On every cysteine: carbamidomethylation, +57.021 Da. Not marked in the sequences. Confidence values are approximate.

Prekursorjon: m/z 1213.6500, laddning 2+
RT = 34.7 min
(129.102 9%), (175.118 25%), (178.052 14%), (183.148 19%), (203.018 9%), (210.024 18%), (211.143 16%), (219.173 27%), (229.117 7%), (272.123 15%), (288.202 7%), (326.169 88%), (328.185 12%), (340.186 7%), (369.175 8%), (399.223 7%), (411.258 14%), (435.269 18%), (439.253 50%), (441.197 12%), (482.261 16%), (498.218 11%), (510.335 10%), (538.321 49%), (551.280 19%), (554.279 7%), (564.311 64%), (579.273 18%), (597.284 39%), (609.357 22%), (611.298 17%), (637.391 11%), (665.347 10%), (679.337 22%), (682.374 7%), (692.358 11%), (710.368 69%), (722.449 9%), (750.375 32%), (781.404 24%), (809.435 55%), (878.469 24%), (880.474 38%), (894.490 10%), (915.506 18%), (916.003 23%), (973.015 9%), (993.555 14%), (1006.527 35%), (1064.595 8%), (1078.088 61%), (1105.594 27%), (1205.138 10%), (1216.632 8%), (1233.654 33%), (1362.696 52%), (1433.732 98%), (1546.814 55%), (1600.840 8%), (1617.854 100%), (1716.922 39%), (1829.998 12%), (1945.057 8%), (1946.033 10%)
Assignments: 175.118 -> y1+, 288.202 -> y2+, 435.269 -> y3+, 564.311 -> y4+, 679.337 -> y5+, 750.375 -> y6+, 878.469 -> y7+, 1006.527 -> y8+, 1105.594 -> y9+, 1233.654 -> y10+, 1362.696 -> y11+, 1433.732 -> y12+, 1546.814 -> y13+, 1617.854 -> y14+, 1716.922 -> y15+, 1829.998 -> y16+, 915.506 -> y16++, 973.015 -> y17++, 1078.088 -> y19++, 272.123 -> b3+, 369.175 -> b4+, 482.261 -> b5+, 597.284 -> b6+, 710.368 -> b7+, 809.435 -> b8+, 880.474 -> b9+, 993.555 -> b10+, 1064.595 -> b11+, 1216.632 -> y10-NH3+, 1600.840 -> y14-NH3+, 579.273 -> b6-H2O+, 692.358 -> b7-H2O+, 129.102 -> a2+, 682.374 -> a7+, 1205.138 -> p-NH3++, 183.148 -> int. PL-CO, 211.143 -> int. PL, 229.117 -> int. LD, 326.169 -> int. DPL, 328.185 -> int. DLV, 399.223 -> int. DLVA, 439.253 -> int. PLDL, 441.197 -> int. DPLD, 538.321 -> int. PLDLV, 609.357 -> int. PLDLVA, 916.003 -> y16++ M+1
Matches:
* VGDPLDLVALAEQVQKADEFIR	0.99
PTMs: none
Molecular formula: C108H176N28O35
Intensity explained: 85%
Protein match: Uncharacterized protein C1orf50 homolog (Q5EBG8)
Protein positions: 50-71
Observed mass: 2425.285 Da
Stretches of unproven order: V1-D3

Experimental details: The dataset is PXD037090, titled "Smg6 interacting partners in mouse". The sample is from Mus musculus. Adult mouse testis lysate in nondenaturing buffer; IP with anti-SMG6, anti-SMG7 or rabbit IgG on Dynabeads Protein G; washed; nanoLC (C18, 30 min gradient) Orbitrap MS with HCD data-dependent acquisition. Sample conditions: material: testis lysate; treatment: immunoprecipitation with anti-SMG7. The digest was prepared with trypsin. The spectra come from LTQ Orbitrap Elite, and fragmentation was by HCD.